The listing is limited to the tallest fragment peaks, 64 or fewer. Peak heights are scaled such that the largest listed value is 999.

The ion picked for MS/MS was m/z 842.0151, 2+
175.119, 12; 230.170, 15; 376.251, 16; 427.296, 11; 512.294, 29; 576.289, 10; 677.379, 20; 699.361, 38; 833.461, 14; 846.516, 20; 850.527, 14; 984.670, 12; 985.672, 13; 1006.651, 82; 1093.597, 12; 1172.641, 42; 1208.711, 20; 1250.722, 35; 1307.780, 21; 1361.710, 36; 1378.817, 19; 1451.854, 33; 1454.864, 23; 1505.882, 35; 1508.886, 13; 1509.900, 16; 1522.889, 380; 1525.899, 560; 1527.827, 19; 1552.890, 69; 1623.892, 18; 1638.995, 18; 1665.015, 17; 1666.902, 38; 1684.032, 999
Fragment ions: y(3) +TK[+304.2071]K[+304.2071] = 984.670 | y(5) +SD[+21.9819] = 1208.711 | y(6) +V = 1307.780 | b(1) +[+304.2071]-A = 376.251 | b(4) +VSD[+21.9819] = 699.361 | y(3) 13C = 985.672
Top hit: [+304.2071]-AVSDTK[+304.2071]K[+304.2071] with a sodium ion in place of a proton (+21.982 Da) (unlocalised), 40%
Neutral mass: 1682.016 Da

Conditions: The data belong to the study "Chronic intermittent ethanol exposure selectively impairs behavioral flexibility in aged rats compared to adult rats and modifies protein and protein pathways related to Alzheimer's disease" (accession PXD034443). Sample source (organism): Rattus norvegicus. Conditions of this sample: material: hippocampus; time: aged (70 weeks old at start); tmt mix: ethanol gavage and water gavage rats; fraction: 10. The protease here was trypsin. The instrument used was Q Exactive HF.